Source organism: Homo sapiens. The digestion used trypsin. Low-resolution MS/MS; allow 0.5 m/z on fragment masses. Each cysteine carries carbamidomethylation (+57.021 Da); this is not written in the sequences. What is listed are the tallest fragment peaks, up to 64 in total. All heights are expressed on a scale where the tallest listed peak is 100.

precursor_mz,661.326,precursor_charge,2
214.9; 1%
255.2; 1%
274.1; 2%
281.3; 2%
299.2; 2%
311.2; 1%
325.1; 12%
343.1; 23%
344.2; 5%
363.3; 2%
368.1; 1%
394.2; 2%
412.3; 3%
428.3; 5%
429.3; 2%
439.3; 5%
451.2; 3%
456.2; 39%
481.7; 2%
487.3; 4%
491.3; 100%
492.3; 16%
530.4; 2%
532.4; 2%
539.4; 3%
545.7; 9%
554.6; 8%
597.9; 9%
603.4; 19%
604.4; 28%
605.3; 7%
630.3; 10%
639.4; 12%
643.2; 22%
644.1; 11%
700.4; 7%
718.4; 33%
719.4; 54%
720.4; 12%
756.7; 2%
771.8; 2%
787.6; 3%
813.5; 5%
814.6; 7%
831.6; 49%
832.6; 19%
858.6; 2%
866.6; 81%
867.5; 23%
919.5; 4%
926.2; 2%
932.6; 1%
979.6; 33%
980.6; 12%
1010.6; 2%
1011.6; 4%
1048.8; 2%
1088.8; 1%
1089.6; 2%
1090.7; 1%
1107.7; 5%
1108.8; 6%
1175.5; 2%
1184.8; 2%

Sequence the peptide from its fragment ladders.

From precursor m/z 661.326 and charge 2+, the neutral mass comes to 1320.637 Da.

y series read C-terminus first; origin at water plus a proton (19.018):
y(n) 394.2: +375.2 = unidentified residues
y(n) 491.3: +97.1 = P
y(n) 604.4: +113.1 = L/I
y(n) 719.4: +115.0 = D
y(n) 866.6: +147.2 = F
y(n) 979.6: +113.0 = L/I
y(n) 1107.7: +128.1 = K/Q
Interval from the last y ion to the full peptide (MH+): 213.9 = perhaps D + V, or L/I + T (order unknown)

From the N-terminus, the b series, with one proton (1.007) as its origin:
b(n) 343.1: +342.1 = perhaps R + W (order unknown)
b(n) 456.2: +113.1 = L/I
b(n) 603.4: +147.2 = F
b(n) 718.4: +115.0 = D
b(n) 831.6: +113.2 = L/I
b(n) 1175.5: +343.9 = unidentified residues
Remainder from the last b ion to MH+ minus water: 128.1 = K/Q

b 1175.5 plus y 394.2 differs from the neutral mass plus two protons by 247.0 = perhaps C(+57.02) + S (order unknown)

Putting the steps together: (213.9 Da)(K/Q)LFDLP(247.0 Da)(K/Q). This is not a full sequence. Mass does not tell L from I, so L stands for either.

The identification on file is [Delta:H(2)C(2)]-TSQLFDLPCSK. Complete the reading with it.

213.9: [Delta:H(2)C(2)]-TS, 214.095 by calculation
247.0: C[Carbamidomethyl]S, 247.063 by calculation
Calculated mass 1320.638 Da; observed 1320.637 Da.

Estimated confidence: 0.90
What each peak is: 394.2 = y(3) +CSK; 491.3 = y(4) +P; 604.4 = y(5) +L; 719.4 = y(6) +D; 866.6 = y(7) +F; 979.6 = y(8) +L; 1107.7 = y(9) +Q; 597.9 = y(10)^2 +S; 343.1 = b(3) +[Delta:H(2)C(2)]-TSQ; 456.2 = b(4) +L; 603.4 = b(5) +F; 718.4 = b(6) +D; 831.6 = b(7) +L; 1175.5 = b(10) +PCS; 1089.6 = y(9)-H2O; 325.1 = b(3)-H2O; 439.3 = b(4)-NH3; 700.4 = b(6)-H2O; 813.5 = b(7)-H2O; 814.6 = b(7)-NH3; 428.3 = a(4); 492.3 = y(4) isotope; 605.3 = y(5) isotope; 720.4 = y(6) isotope; 832.6 = b(7) isotope; 867.5 = y(7) isotope; 980.6 = y(8) isotope